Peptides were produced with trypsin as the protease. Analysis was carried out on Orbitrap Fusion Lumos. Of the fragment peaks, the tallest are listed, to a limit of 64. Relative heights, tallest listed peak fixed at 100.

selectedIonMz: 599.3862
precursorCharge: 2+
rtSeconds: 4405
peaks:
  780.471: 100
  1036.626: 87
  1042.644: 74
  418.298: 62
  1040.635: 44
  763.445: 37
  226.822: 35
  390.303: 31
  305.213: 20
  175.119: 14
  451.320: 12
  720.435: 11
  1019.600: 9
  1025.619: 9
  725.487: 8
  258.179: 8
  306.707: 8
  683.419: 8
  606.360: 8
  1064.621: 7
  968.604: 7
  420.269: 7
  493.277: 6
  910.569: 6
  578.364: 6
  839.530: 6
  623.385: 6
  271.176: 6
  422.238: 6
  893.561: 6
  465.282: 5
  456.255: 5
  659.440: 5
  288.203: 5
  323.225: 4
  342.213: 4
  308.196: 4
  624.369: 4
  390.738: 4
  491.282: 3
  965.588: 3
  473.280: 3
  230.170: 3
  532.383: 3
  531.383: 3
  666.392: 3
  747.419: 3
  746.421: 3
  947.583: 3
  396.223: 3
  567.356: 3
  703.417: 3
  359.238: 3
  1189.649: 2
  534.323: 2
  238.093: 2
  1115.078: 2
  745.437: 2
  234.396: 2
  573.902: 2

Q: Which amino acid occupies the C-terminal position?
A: Arginine, symbol R.

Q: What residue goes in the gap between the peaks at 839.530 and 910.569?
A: gap=71.039; residue=alanine (A); residue mass=71.037

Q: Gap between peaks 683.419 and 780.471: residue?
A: Taking the difference yields 97.052, in agreement with proline (P), residue mass 97.053.

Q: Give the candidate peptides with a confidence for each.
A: (tmtpro)-LPPLNALR
Confidence in the match: 99%

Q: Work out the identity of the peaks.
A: {"780.471": "y7+", "418.298": "b1+", "763.445": "y7-NH3+", "390.303": "a1+", "305.213": "cleaved tag", "175.119": "y1+", "725.487": "b4+", "683.419": "y6+", "606.360": "int PPLNAL", "493.277": "int PPLNA", "910.569": "b6+", "839.530": "b5+", "271.176": "y2-NH3+", "422.238": "int PPLN", "456.255": "y4-NH3+", "288.203": "y2+", "342.213": "y6++", "308.196": "int PPL", "390.738": "y7++", "473.280": "y4+", "666.392": "y6-NH3+", "396.223": "int PLNA", "359.238": "y3+"}

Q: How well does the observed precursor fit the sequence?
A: The calculated m/z equals 599.3856; accordingly, the error equals +1.1 ppm.

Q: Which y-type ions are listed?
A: y1, y2, y3, y4, y6 and y7.

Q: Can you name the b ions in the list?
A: b1, b4, b5 and b6.